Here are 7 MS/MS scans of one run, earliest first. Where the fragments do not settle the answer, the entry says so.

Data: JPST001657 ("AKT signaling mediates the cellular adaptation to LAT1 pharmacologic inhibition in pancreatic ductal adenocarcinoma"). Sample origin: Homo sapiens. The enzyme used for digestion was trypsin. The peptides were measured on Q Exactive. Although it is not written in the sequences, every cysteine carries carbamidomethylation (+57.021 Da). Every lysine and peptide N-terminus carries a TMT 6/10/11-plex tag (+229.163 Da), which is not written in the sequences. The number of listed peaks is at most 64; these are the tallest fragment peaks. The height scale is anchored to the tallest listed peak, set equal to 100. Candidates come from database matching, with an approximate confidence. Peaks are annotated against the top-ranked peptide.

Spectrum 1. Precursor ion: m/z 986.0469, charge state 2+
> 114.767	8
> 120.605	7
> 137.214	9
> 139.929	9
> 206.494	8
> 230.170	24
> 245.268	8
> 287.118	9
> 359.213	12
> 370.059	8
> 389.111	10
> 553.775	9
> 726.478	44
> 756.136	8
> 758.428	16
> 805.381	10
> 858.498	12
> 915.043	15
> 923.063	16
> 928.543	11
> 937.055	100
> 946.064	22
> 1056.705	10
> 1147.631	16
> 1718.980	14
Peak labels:
726.478  y4
359.213  b1 +E
1147.631  b7-H3PO4
937.055  precursor-H3PO4(2+)
230.170  tag ion
Call: ESTSSKS(+79.97)PPRK
Match confidence: low, 50%
Next best: none close

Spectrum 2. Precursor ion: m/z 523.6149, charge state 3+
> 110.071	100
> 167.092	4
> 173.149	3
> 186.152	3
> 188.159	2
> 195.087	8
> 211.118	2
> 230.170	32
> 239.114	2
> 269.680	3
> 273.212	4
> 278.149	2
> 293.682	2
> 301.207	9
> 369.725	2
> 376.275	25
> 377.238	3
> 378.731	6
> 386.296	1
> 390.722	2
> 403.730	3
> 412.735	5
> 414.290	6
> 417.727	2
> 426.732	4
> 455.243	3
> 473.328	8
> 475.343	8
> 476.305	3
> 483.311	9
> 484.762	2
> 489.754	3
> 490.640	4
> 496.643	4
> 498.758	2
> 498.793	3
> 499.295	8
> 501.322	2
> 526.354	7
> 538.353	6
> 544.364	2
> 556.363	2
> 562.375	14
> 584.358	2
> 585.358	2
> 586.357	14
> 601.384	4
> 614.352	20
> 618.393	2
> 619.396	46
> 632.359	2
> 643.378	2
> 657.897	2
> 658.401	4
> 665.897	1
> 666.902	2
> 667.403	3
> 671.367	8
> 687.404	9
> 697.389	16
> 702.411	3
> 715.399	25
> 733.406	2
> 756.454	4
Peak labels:
376.275  y1 +K
475.343  y2 +V
562.375  y3 +S
619.396  y4 +G
756.454  y5 +H
378.731  y5(2+)
301.207  b1 +A
414.290  b2 +L
501.322  b3 +S
632.359  b4 +M
544.364  y3-H2O
601.384  y4-H2O
369.725  y5-H2O(2+)
483.311  b3-H2O
614.352  b4-H2O
715.399  b5-H3PO4
426.732  b6-H3PO4(2+)
455.243  b7-H3PO4(2+)
498.758  b8-H3PO4(2+)
273.212  a1
386.296  a2
473.328  a3
167.092  int(HG-CO)
195.087  int(HG)
110.071  imm. H
230.170  tag ion
Call: ALSMT(+79.97)HGSVK
Match confidence: low, 55%
Next best: ALS(+79.97)MTHGSVK (low, 40%)
Protein match: Sodium-dependent phosphate transporter 2 (SLC20A2, Q08357)
Taxon: Homo sapiens

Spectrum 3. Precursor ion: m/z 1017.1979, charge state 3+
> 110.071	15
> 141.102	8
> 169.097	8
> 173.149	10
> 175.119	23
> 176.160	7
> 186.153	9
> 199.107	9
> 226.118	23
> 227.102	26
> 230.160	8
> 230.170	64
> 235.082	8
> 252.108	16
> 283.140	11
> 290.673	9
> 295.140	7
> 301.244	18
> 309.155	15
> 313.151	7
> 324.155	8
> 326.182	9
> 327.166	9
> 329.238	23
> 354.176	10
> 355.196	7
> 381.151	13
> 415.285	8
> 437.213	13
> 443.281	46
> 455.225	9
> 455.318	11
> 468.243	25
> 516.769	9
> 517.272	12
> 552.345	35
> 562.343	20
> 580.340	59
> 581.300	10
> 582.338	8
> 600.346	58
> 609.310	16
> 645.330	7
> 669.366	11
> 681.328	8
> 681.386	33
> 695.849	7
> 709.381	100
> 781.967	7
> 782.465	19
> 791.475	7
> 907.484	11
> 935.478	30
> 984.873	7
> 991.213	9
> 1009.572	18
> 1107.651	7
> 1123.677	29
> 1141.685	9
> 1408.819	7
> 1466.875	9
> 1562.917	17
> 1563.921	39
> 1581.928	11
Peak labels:
175.119  y1 +R
600.346  y5
329.238  b1 +V
443.281  b2 +N
580.340  b3 +H
290.673  b3(2+)
709.381  b4 +E
355.196  b4(2+)
935.478  b6 +PE
468.243  b6(2+)
516.769  b7(2+) +P
609.310  b10(2+) +AGG
582.338  y5-H2O
669.366  y6-H3PO4
1123.677  y8-H3PO4
562.343  y8-H3PO4(2+)
1562.917  y13-H3PO4
781.967  y13-H3PO4(2+)
301.244  a1
415.285  a2
552.345  a3
681.386  a4
907.484  a6
141.102  int(PA-CO)
169.097  int(PA)
199.107  int(TP)
226.118  int(PAG)
227.102  int(EP)
252.108  int(NH)
283.140  int(PAGG)
295.140  int(PSQ-H2O)
313.151  int(PSQ)
324.155  int(PEP)
327.166  int(GATP)
354.176  int(PAGGA)
381.151  int(NHE)
455.225  int(PAGGAT)
455.318  int(PK)
110.071  imm. H
230.170  tag ion
Call: VNHEPEPAGGATPGATLPKS(+79.97)PSQLR
Match confidence: very high, 98%
Next best: none close
Protein match: Myc box-dependent-interacting protein 1 (BIN1, O00499)
Taxon: Homo sapiens

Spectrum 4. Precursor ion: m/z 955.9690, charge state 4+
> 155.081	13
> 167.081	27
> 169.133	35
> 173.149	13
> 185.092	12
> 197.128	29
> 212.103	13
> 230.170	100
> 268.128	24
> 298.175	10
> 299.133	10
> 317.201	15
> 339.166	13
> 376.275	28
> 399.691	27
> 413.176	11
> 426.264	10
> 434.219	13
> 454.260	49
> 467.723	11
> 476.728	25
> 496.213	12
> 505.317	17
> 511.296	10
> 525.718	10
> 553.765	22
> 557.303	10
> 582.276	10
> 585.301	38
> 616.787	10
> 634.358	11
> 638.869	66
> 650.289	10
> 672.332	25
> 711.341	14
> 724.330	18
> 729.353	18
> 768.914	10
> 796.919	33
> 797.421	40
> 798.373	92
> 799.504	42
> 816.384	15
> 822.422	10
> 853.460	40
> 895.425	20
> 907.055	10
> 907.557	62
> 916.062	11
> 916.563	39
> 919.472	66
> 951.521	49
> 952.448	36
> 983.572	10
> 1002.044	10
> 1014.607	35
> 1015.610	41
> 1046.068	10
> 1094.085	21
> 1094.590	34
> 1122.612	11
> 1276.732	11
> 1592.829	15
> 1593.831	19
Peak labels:
376.275  y1 +K
505.317  y2 +E
634.358  y3 +E
822.422  y5 +GM
919.472  y6 +P
1276.732  y7 +K
638.869  y7(2+)
1592.829  y11
796.919  y11(2+)
853.460  y12(2+) +I
951.521  y14(2+) +PV
1002.044  y15(2+) +T
1094.085  y17(2+) +PS
317.201  b1 +S
454.260  b2 +H
585.301  b3 +M
672.332  b4 +S
729.353  b5 +G
525.718  b8(2+) +S(+79.97)PG
711.341  b5-H2O
798.373  b6-H3PO4
399.691  b6-H3PO4(2+)
895.425  b7-H3PO4
952.448  b8-H3PO4
476.728  b8-H3PO4(2+)
553.765  b10-H3PO4(2+)
582.276  b11-H3PO4(2+)
426.264  a2
557.303  a3
155.081  int(PG)
167.081  int(PS-H2O)
169.133  int(PV-CO)
185.092  int(PS)
197.128  int(PV)
212.103  int(GPG)
298.175  int(TPV)
299.133  int(PGGS)
413.176  int(PGGSN)
230.170  tag ion
797.421  y11(2+) isotope
1094.590  y17(2+) isotope
1593.831  y11 isotope
Call: SHMSGS(+79.97)PGPGGSNTAPSTPVIGGSDKPGMEEK
Match confidence: very high, 99%
Next best: none close
Protein match: Extended synaptotagmin-2 (ESYT2, A0FGR8)
Taxon: Homo sapiens

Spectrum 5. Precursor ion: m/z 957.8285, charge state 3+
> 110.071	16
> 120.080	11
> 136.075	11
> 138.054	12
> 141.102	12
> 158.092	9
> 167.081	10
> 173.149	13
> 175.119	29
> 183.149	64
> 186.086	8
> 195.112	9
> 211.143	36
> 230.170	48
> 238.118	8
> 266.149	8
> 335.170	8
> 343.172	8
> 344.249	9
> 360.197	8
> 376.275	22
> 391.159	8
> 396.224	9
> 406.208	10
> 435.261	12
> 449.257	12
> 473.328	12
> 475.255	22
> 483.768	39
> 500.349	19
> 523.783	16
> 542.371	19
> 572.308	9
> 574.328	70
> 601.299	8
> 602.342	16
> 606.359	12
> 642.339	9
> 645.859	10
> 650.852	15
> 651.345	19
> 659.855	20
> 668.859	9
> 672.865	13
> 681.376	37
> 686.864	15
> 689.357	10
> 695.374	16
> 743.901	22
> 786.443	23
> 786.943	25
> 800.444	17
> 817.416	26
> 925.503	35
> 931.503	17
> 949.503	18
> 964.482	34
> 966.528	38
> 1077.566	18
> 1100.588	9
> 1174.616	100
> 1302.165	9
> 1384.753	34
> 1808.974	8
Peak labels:
175.119  y1 +R
360.197  y3 +GQ
574.328  y5 +TI
689.357  y6 +D
817.416  y8 +GA
964.482  y9 +F
1077.566  y10 +L
1174.616  y11 +P
1384.753  y13 +PI
542.371  b2 +RR
449.257  b5(2+) +EPE
158.092  y1-NH3
343.172  y3-NH3
966.528  b6-H3PO4
483.768  b6-H3PO4(2+)
659.855  b10-H3PO4(2+)
695.374  b11-H3PO4(2+)
743.901  b12-H3PO4(2+)
800.444  b13-H3PO4(2+)
1100.588  b19-H3PO4(2+)
183.149  int(PI-CO)
186.086  int(GQ)
195.112  int(PP)
211.143  int(PI)
266.149  int(PPA)
391.159  int(FGAD)
601.299  int(PLFGAD)
120.080  imm. F
230.170  tag ion
Call: RREPES(+79.97)PPASAPIPLFGADTIGQR
Match confidence: very high, 98%
Next best: none close
Protein match: Tetratricopeptide repeat protein 28 (TTC28, Q96AY4)
Taxon: Homo sapiens

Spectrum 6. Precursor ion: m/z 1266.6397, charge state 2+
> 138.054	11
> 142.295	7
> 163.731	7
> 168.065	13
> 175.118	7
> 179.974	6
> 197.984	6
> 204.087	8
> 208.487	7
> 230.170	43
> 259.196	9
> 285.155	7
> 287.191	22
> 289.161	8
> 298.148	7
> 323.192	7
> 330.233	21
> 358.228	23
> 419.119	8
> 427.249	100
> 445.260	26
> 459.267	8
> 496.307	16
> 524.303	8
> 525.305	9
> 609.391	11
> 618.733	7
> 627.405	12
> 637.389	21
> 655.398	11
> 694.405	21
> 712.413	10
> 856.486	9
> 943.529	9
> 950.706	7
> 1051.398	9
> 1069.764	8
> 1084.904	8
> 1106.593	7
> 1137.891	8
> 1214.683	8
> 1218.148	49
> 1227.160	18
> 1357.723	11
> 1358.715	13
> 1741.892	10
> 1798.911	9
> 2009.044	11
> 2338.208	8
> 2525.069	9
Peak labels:
175.118  y1 +R
289.161  y3 +GG
459.267  y5 +GL
943.529  y11
1357.723  y17
287.191  b1 +G
358.228  b2 +A
427.249  b3-H3PO4
524.303  b4-H3PO4
637.389  b5-H3PO4
694.405  b6-H3PO4
259.196  a1
330.233  a2
285.155  int(GGLG)
230.170  tag ion
1358.715  y17 isotope
Call: GAS(+79.97)PLGPGSAAGSGAAASGGLGLGLGGR
Match confidence: low, 55%
Next best: GASPLGPGS(+79.97)AAGSGAAASGGLGLGLGGR (very low, 30%)
Protein match: Myb/SANT-like DNA-binding domain-containing protein 2 (MSANTD2, Q6P1R3)
Taxon: Homo sapiens

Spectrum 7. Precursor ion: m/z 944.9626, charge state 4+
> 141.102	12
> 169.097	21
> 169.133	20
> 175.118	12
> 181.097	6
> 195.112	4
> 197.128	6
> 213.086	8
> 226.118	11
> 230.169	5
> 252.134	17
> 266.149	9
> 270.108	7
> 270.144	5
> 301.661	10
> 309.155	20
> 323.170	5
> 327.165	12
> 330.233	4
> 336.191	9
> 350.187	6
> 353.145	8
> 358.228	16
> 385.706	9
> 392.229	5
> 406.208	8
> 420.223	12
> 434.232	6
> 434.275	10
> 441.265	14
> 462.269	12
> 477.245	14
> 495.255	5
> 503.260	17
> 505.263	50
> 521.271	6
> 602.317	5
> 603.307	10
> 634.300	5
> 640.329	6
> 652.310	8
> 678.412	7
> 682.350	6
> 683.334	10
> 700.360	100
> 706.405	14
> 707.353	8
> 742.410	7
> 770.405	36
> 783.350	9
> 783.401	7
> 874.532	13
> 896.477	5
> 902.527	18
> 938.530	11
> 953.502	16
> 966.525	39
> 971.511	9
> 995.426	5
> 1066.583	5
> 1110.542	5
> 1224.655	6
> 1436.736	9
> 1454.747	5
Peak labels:
175.118  y1 +R
603.307  y5
700.360  y6 +P
358.228  b2 +GA
505.263  b3 +M(+15.99)
602.317  b4 +P
770.405  b6 +PA
966.525  b8 +PV
682.350  y6-H2O
683.334  y6-NH3
783.401  y7-H3PO4
896.477  y8-H3PO4
953.502  y9-H3PO4
1066.583  y10-H3PO4
1224.655  y12-H3PO4
1436.736  y14-H3PO4
441.265  b3-CH4SO
706.405  b6-CH4SO
902.527  b8-CH4SO
330.233  a2
742.410  a6
938.530  a8
141.102  int(PA-CO)
169.097  int(PA)
169.133  int(PV-CO)
195.112  int(PP)
197.128  int(PV)
213.086  int(PD)
226.118  int(PAG)
252.134  int(PPG)
266.149  int(PPA)
270.108  int(PDG)
270.144  int(TPA)
323.170  int(APPG)
327.165  int(PAGT)
420.223  int(PAPPG)
462.269  int(PPAPV)
495.255  int(PAGTPA)
521.271  int(PPGPAT)
230.169  tag ion
Call: GAM(+15.99)PPAPVPAGTPAPPGPATMMPDGTLGLT(+79.97)PPTTER
Match confidence: high, 90%
Next best: none close
Protein match: Non-POU domain-containing octamer-binding protein (NONO, Q15233)
Taxon: Homo sapiens